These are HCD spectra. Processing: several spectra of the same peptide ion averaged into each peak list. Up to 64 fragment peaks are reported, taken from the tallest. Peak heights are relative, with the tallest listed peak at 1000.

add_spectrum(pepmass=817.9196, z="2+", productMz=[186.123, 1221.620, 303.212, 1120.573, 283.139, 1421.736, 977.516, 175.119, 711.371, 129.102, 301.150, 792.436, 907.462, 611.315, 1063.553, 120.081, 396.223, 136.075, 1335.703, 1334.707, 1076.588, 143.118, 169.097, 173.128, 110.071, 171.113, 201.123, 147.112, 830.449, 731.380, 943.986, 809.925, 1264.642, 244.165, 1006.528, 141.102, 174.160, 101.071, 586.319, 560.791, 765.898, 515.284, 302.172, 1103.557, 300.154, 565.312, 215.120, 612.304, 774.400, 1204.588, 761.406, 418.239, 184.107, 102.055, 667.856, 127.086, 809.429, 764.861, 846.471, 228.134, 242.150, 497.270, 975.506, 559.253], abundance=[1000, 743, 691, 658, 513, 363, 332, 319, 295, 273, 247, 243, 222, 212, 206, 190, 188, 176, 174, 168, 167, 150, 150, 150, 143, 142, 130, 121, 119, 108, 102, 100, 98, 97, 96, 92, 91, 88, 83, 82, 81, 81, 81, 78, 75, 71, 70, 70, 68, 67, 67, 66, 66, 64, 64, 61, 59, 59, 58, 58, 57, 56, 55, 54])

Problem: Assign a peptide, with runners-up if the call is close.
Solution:
1) GIEAGMVFVNTQNVR (99%)

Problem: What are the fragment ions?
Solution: 101.071 -> Q immonium | 102.055 -> E immonium | 120.081 -> F immonium | 143.118 -> a(2) | 171.113 -> b(2) | 175.119 -> y(1) | 300.154 -> b(3) | 559.253 -> b(6) | 731.380 -> y(6) | 830.449 -> y(7) | 977.516 -> y(8) | 1076.588 -> y(9) | 1264.642 -> y(11)

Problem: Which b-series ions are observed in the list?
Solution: b2, b3 and b6.

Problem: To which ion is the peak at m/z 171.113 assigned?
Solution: The peak at m/z 171.113 comes from b(2), that is, the first 2 residues (GI), charge 1+.

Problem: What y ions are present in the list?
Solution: y1, y6, y7, y8, y9 and y11.